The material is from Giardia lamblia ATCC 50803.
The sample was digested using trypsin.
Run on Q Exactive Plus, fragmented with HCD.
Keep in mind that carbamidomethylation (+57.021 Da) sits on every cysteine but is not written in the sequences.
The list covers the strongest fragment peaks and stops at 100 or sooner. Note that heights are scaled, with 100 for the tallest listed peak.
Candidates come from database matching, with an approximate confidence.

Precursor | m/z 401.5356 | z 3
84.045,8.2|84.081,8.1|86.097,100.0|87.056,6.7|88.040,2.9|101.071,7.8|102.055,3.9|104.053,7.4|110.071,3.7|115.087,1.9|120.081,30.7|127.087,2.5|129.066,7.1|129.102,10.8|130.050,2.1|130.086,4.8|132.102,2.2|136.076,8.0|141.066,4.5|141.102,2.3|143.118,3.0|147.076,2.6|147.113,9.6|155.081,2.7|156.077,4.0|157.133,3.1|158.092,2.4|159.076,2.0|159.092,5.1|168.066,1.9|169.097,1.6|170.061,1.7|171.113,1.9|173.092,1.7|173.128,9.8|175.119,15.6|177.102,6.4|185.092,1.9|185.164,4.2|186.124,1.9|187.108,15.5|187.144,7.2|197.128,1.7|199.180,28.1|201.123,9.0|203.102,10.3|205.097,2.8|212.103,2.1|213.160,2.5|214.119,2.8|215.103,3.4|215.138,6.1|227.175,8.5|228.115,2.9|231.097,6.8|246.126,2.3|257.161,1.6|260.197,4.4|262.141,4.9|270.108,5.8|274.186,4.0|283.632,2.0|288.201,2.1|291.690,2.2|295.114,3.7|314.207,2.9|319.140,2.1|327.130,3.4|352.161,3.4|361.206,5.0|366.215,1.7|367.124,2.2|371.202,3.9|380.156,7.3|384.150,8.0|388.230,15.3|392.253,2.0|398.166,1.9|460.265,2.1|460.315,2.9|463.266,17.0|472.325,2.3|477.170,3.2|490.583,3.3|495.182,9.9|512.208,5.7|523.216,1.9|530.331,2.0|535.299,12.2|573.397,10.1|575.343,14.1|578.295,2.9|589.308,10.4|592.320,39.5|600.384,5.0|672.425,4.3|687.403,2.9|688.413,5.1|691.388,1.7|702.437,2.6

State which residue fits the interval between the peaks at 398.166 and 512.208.
Peak-to-peak difference 114.042; matches asparagine (N), residue mass 114.043.

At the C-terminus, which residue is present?
Arginine, R.

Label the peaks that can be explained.
y1+	175.119
y2+	274.186
y3+	388.230
y4+	535.299
y5+	592.320
y6+	691.388
b2+	129.066
b5+	398.166
b6+	512.208
y1-NH3+	158.092
y2-NH3+	257.161
y3-NH3+	371.202
b5-H2O+	380.156
b6-NH3+	495.182
a2+	101.071
int. GPG	212.103
int. PGD	270.108
int. GFN	319.140
int. GPGD	327.130
int. PGDN	384.150
imm(N)	87.056
imm(D)	88.040
imm(F)	120.081

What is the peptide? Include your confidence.
AGPGDNVGFNVR (prob. 0.99)